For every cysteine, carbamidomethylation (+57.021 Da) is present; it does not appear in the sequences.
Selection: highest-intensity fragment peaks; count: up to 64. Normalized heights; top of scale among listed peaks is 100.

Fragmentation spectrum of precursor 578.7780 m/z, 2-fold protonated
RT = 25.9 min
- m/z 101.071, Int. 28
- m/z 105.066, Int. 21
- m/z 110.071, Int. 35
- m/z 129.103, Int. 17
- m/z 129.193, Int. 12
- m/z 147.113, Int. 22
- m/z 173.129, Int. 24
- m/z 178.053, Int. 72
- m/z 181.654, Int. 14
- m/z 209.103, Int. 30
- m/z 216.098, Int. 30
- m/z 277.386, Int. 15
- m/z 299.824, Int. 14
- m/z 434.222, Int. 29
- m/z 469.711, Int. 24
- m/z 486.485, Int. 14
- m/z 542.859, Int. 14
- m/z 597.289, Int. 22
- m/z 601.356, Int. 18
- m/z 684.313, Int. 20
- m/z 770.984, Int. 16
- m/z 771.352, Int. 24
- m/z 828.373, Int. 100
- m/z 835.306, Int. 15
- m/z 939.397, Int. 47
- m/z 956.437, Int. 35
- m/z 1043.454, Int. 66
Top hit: ISQGSSYGTEK (99%)
Mods: none
Calculated mass: 1155.5408 Da
Mass error: +0.6 ppm
Observed mass: 1155.541 Da
Matched peaks: 101.071 -> immonium Q, 129.103 -> y1-H2O, 147.113 -> y1, 173.129 -> a2, 216.098 -> SQ internal, 434.222 -> y4, 469.711 -> y9-H2O^2, 597.289 -> y5, 684.313 -> y6, 771.352 -> y7, 828.373 -> y8, 939.397 -> y9-NH3, 956.437 -> y9, 1043.454 -> y10

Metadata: The digestion used trypsin. The instrument was Q Exactive, and the fragmentation method was HCD.